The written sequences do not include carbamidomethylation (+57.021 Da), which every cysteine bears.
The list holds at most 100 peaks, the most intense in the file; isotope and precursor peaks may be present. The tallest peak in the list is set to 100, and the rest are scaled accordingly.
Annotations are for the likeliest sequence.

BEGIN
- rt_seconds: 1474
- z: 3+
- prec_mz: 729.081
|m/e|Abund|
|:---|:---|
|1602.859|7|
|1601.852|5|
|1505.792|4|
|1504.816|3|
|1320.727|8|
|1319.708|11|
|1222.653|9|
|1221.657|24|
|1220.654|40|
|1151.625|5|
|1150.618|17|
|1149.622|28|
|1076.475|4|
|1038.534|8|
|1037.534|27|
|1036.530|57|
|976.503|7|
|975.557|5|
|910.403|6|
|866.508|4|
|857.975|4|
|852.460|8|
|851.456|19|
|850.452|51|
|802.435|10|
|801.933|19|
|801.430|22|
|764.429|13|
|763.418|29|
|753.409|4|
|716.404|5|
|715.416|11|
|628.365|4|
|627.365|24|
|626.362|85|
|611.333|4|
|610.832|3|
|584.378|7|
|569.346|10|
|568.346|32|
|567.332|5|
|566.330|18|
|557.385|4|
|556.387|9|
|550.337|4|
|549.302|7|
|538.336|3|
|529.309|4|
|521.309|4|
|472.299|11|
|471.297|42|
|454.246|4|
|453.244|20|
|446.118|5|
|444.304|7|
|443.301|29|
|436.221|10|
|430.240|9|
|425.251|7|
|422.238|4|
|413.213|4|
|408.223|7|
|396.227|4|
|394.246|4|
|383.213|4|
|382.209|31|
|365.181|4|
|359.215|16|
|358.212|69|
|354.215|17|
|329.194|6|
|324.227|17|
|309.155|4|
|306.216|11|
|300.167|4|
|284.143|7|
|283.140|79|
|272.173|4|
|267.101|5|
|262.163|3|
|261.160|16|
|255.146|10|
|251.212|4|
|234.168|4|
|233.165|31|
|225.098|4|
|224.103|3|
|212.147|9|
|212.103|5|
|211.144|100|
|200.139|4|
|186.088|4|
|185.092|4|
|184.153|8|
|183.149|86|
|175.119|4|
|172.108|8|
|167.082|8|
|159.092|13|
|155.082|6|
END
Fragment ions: 175.119 y(1) +R, 272.173 y(2) +P, 329.194 y(3) +G, 430.240 y(4) +T, 529.309 y(5) +V, 626.362 y(6) +P, 763.418 y(7) +H, 382.209 y(7)++, 850.452 y(8) +S, 1036.530 y(9) +W, 1149.622 y(10) +L, 1220.654 y(11) +A, 610.832 y(11)++, 1319.708 y(12) +V, 1504.816 y(14) +GQ, 1601.852 y(15) +P, 801.430 y(15)++, 857.975 y(16)++ +L, 211.144 b(2) +LP, 324.227 b(3) +I, 471.297 b(4) +F, 584.378 b(5) +L, 866.508 b(8) +PGQ, 255.146 y(2)-NH3, 413.213 y(4)-NH3, 306.216 b(3)-H2O, 183.149 a(2), 443.301 a(4), 556.387 a(5), 155.082 int. PG, 186.088 int. GQ, 225.098 int. SH, 233.165 int. IF-CO, 261.160 int. IF, 283.140 int. PGQ, 358.212 int. PIF, 396.227 int. LPGQ, 453.244 int. PGQVA, 566.330 int. PGQVAL, 568.346 int. PIFLP, 159.092 imm(W), 184.153 a(2) M+1, 212.147 b(2) M+1, 234.168 int. IF-CO M+1, 262.163 int. IF M+1, 284.143 int. PGQ M+1, 359.215 int. PIF M+1, 444.304 a(4) M+1, 454.246 int. PGQVA M+1, 472.299 b(4) M+1, 567.332 int. PGQVAL M+1, 569.346 int. PIFLP M+1, 611.333 y(11)++ M+1, 627.365 y(6) M+1, 628.365 y(6) M+2, 801.933 y(15)++ M+1, 802.435 y(15)++ M+2, 851.456 y(8) M+1, 852.460 y(8) M+2, 1037.534 y(9) M+1, 1038.534 y(9) M+2, 1150.618 y(10) M+1, 1151.625 y(10) M+2, 1221.657 y(11) M+1, 1222.653 y(11) M+2, 1602.859 y(15) M+1
Sequences that fit:
1. LPIFLPGQVALWSHPVTGPR (confidence 0.99)
Modified residues: none
Monoisotopic mass: 2184.2208 Da
Backbone bonds with an ion: 17 of 19
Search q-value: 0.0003
Neutral mass: 2184.221 Da
Order not fixed by the main ion series: L1-P2, G7-Q8

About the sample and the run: The sample was digested using trypsin. Instrument: Q Exactive, HCD.